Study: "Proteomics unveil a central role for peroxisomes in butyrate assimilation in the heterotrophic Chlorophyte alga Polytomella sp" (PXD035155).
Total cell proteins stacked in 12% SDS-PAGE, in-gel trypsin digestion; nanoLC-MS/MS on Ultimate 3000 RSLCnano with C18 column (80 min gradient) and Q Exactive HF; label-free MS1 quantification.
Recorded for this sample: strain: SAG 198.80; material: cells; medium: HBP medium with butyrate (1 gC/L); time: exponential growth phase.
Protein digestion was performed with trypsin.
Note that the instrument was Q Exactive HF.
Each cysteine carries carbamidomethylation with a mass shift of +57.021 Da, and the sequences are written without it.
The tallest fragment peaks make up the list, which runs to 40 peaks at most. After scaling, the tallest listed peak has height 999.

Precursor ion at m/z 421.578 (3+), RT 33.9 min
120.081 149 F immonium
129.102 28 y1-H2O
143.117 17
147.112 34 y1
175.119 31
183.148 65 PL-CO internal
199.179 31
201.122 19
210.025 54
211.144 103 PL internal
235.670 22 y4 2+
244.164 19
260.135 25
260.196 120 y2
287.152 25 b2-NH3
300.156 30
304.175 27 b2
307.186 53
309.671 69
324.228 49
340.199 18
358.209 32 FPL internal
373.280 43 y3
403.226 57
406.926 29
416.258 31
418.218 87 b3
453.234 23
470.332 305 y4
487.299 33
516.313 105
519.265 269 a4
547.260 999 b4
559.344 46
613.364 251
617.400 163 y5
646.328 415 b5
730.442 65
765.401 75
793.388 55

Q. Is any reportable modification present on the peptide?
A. No modifications to list.

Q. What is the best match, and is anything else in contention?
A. FRNEVFPLLK - 99%
Probably co-isolated: LIPLLDR (2+), giving y1 175.12, b3 324.23, y3 403.23, y4 516.31, y5 613.36